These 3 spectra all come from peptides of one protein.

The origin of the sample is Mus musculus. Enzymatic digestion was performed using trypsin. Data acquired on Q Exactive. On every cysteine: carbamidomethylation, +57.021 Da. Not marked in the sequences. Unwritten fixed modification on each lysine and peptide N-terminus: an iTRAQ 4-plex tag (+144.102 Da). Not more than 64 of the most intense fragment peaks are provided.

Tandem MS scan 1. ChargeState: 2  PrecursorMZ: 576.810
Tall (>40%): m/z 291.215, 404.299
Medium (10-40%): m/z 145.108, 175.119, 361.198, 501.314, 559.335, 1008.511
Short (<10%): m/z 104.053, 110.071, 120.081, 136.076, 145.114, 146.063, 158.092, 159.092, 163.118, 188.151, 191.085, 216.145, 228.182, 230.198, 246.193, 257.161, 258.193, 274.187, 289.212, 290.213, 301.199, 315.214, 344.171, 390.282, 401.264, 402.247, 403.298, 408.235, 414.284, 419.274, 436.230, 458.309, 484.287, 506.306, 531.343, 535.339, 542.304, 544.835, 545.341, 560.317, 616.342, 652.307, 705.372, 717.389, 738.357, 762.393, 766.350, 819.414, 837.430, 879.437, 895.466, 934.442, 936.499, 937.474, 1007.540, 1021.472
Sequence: AGYTDNLVR, 0.99
Interpreted peaks: Imm-Y at 136.076, intact tag at 145.108, y1-NH3 at 158.092, y1 at 175.119, a1 at 188.151, b1 at 216.145, y2-NH3 at 257.161, y2 at 274.187, a3 at 408.235, b3 at 436.230, y4-NH3 at 484.287, y4 at 501.314, y5 at 616.342, b5 at 652.307, y6 at 717.389, a6 at 738.357, b6 at 766.350, b7 at 879.437, y8 at 937.474

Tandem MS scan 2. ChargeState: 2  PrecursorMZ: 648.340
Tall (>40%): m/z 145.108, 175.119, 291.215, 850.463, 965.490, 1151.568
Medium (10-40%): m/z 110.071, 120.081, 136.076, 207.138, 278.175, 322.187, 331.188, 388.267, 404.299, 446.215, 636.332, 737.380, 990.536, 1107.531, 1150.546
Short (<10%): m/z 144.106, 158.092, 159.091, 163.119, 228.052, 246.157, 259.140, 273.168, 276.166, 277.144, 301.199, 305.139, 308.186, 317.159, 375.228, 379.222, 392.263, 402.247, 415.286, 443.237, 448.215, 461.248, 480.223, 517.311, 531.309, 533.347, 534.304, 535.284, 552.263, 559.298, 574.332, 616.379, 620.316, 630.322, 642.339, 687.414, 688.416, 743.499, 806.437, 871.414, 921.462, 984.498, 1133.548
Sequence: WDLTTGTTTR, 0.99
Interpreted peaks: intact tag at 145.108, y1-NH3 at 158.092, Imm-W at 159.091, y1 at 175.119, y2-NH3 at 259.140, y2 at 276.166, b1 at 331.188, b2 at 446.215, a3 at 531.309, y5 at 535.284, b3 at 559.298, y6 at 636.332, b4-H2O at 642.339, y7 at 737.380, y8 at 850.463, y9 at 965.490

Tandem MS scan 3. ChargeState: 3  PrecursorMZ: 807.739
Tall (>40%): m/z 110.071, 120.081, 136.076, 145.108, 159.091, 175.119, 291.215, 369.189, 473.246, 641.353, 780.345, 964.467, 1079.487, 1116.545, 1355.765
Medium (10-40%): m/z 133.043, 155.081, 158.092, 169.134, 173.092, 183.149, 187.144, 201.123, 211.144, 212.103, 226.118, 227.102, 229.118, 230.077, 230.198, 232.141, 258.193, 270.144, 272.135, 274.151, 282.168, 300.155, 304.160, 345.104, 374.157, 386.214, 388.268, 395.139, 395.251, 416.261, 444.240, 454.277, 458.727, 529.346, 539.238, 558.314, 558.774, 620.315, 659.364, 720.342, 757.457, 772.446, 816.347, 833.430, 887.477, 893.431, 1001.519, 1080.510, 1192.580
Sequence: HLYTLDGGDIIN[+0.9840]ALCFSPNR, 0.99
Interpreted peaks: Imm-H at 110.071, Imm-F at 120.081, Imm-C(cam) at 133.043, Imm-Y at 136.076, intact tag at 145.108, y1-NH3 at 158.092, y1 at 175.119, internal-LD-CO at 201.123, internal-PN at 212.103, internal-LD at 229.118, internal-DGG at 230.077, y2-NH3 at 272.135, b1 at 282.168, internal-IN[+0.9840]A at 300.155, internal-DGGD at 345.104, y3-NH3 at 369.189, y3 at 386.214, internal-CFS at 395.139, b2 at 395.251, b6(2+) at 444.240, y4 at 473.246, b3 at 558.314, b9(2+) at 558.774, y5 at 620.315, b4-H2O at 641.353, b4 at 659.364, b5 at 772.446, y6 at 780.345, b6 at 887.477, y7 at 893.431, y8 at 964.467, b8 at 1001.519, y9 at 1079.487, b9 at 1116.545, y10 at 1192.580

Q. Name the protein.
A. Small ribosomal subunit protein RACK1 (Rack1, P68040).

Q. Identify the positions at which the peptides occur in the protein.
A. WDLTTGTTTR (90-99), HLYTLDGGDIINALCFSPNR (226-245), AGYTDNLVR (300-308).

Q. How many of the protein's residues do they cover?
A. 12% coverage, from 39 of 317 residues.